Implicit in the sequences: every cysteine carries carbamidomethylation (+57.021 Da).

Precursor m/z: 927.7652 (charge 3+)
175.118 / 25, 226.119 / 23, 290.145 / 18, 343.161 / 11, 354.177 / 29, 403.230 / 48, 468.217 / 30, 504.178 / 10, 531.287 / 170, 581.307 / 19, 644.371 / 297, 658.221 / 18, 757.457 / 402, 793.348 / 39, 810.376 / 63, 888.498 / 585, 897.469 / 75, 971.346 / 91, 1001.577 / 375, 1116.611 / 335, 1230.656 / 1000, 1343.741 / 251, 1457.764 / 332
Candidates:
  SSMSENGYDPQQNLNDLMLLQLDR (99%)
Chemical formula: C115H185N33O43S2
Mass error: -0.3 ppm
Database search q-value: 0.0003
Organism: Homo sapiens
Neutral mass: 2780.274 Da
Identified fragments:
y10+	1230.656
y7+	888.498
y6+	757.457
y8+	1001.577
y9+	1116.611
y12+	1457.764
y5+	644.371
y11+	1343.741
y4+	531.287
b9+	971.346
y15-NH3++	897.469
y3+	403.230
int. PQQN	468.217
int. PQQ	354.177
y1+	175.118
int. PQ	226.119
int. PQQNL	581.307
y2+	290.145
int. LND	343.161
b5-H2O+	504.178

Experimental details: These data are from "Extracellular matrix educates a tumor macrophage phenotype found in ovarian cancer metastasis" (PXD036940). The material is from Homo sapiens. Recorded for this sample: clinical group: ovarian cancer metastasis; extract: ECM enrichment, urea solubilization, trypsin digest. Proteolysis: trypsin. Instrument for these spectra: Q Exactive.